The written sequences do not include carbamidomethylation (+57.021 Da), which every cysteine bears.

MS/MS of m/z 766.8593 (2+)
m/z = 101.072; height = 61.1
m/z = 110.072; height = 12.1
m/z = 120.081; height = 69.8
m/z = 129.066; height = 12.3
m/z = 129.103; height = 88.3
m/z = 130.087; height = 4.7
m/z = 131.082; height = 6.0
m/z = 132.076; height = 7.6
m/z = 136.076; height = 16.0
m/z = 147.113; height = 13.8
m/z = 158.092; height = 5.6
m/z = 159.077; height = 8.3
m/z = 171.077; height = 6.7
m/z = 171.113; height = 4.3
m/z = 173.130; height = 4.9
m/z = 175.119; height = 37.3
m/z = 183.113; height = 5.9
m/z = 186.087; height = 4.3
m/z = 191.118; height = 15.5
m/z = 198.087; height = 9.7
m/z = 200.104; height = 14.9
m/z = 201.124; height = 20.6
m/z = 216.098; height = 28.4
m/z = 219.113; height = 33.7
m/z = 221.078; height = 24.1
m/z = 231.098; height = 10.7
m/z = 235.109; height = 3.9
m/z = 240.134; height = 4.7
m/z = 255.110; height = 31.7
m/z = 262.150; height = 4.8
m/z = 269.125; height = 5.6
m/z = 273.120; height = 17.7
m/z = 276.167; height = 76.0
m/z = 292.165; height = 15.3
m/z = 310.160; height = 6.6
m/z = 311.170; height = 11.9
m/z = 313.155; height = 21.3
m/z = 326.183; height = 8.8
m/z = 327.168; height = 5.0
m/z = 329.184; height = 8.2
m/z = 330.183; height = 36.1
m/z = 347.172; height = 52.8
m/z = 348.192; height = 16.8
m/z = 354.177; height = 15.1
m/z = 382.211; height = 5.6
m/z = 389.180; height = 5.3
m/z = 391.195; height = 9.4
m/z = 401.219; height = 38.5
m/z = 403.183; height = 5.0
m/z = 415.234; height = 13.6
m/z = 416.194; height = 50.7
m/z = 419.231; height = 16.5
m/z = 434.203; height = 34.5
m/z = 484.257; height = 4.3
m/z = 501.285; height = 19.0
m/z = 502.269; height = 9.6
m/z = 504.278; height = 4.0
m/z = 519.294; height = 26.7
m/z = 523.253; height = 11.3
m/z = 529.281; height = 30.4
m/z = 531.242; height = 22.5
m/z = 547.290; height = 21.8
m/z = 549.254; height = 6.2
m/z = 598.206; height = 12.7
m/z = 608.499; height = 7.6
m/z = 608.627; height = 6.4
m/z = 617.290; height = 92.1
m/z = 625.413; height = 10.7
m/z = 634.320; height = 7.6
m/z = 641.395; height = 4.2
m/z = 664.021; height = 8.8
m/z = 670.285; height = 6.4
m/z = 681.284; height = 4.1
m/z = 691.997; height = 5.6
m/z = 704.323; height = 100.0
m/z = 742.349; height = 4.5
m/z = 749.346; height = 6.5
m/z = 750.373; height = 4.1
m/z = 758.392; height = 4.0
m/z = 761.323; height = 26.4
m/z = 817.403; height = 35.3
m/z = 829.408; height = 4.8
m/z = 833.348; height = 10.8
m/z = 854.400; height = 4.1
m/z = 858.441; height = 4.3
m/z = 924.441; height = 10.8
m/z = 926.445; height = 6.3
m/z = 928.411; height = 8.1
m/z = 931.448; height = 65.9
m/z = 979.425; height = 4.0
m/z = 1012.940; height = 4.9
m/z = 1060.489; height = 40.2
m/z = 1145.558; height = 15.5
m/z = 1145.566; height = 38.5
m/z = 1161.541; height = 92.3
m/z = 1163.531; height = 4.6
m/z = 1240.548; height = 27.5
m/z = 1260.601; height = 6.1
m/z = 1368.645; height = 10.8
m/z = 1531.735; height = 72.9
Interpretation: AGGSVTENLSPEDTR
Confidence in the match: firm
Formula: C61H101N19O27; Precursor mass error: -4.8 ppm; Cleavages seen: 12 of 14; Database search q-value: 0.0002; Source protein: Uncharacterized protein (Tb07.13M20.700, Q57Y84); Location: 123-137; Observed mass: 1531.704 Da; Order not shown by the fragments: A1-G2, P11-E12
Fragment annotation:
101.072,a2
129.066,b2
158.092,a3
175.119,y1
186.087,b3
255.110,b4-H2O
273.120,b4
276.167,y2
354.177,b5-H2O
391.195,y3
617.290,y5
704.323,y6
817.403,y7
829.408,b9
931.448,y8
1060.489,y9
1161.541,y10
1260.601,y11

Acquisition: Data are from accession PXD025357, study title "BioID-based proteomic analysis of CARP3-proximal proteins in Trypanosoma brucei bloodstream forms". Taxonomy: Trypanosoma brucei. Experimental condition: material: cells; time: bloodstream form. For digestion, trypsin was used. The mass spectrometer used for acquisition was Q Exactive. Peaks come from MaxQuant's processed lists, in which most multiply charged fragments are given as 1+.